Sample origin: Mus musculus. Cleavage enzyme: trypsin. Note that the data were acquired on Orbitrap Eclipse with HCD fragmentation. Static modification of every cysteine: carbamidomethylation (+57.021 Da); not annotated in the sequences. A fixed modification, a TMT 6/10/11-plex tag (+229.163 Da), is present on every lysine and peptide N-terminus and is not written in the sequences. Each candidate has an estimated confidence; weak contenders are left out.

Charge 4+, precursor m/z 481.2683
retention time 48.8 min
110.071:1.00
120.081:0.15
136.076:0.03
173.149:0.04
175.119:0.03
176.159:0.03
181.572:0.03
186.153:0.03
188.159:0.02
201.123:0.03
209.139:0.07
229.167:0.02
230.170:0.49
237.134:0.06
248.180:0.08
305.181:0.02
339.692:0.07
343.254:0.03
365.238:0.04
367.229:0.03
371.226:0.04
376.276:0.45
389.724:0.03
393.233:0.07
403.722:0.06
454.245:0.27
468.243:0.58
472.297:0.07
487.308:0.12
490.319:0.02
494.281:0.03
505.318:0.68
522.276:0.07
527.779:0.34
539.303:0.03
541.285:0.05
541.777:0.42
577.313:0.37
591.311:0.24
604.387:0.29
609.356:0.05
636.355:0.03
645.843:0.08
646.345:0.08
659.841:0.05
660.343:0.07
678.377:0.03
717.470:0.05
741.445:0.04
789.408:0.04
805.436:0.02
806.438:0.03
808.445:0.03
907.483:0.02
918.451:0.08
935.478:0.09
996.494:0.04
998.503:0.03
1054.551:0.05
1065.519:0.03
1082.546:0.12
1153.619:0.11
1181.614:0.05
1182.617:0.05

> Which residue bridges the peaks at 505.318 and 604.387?
The spacing comes out at 99.069. That corresponds to valine (V), residue mass 99.068.

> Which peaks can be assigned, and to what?
376.276 [y1]; 505.318 [y2]; 604.387 [y3]; 741.445 [y4]; 371.226 [y4^2+]; 393.233 [b1]; 522.276 [b2]; 678.377 [b3]; 339.692 [b3^2+]; 806.438 [b4]; 403.722 [b4^2+]; 935.478 [b5]; 468.243 [b5^2+]; 1082.546 [b6]; 541.777 [b6^2+]; 1181.614 [b7]; 591.311 [b7^2+]; 659.841 [b8^2+]; 487.308 [y2-H2O]; 789.408 [b4-NH3]; 918.451 [b5-NH3]; 1065.519 [b6-NH3]; 365.238 [a1]; 494.281 [a2]; 907.483 [a5]; 1054.551 [a6]; 1153.619 [a7]; 209.139 [VH-CO internal]; 237.134 [VH internal]; 110.071 [H immonium]; 120.081 [F immonium]; 136.076 [Y immonium]; 230.170 [whole tag]; 660.343 [b8^2+ isotope]; 1182.617 [b7 isotope]

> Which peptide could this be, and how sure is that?
YERQEFVHVEK [99%]